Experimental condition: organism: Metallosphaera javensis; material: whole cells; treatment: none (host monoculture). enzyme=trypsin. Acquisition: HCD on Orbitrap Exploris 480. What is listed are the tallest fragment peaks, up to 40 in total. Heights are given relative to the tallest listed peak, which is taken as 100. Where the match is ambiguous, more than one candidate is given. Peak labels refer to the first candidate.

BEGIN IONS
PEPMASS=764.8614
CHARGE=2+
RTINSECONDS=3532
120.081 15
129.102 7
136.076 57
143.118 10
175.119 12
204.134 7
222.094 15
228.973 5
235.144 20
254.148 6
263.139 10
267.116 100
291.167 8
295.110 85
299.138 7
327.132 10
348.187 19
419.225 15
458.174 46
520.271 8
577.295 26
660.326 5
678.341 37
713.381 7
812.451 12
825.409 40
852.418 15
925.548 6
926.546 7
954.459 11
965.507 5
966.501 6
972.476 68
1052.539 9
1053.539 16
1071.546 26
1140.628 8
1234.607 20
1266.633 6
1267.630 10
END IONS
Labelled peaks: y2 204.134, y3 291.167, y4 348.187, y5 419.225, y6 520.271, y7 577.295, y8 678.341, y9 825.409, y10 972.476, y11 1071.546, y12 1234.607, b2 295.110, b3 458.174, y1-H2O 129.102, y8-H2O 660.326, y10-H2O 954.459, y11-H2O 1053.539, a2 267.116, internal YV-CO 235.144, internal YV 263.139, internal YY-CO 299.138, internal YY 327.132, imm F 120.081, imm Y 136.076
Proposed peptides:
1. MYYVFFTGTAGSGK - 99%
Precursor error: +0.9 ppm | Bonds covered: 11 of 13 | Observed mass: 1527.708 Da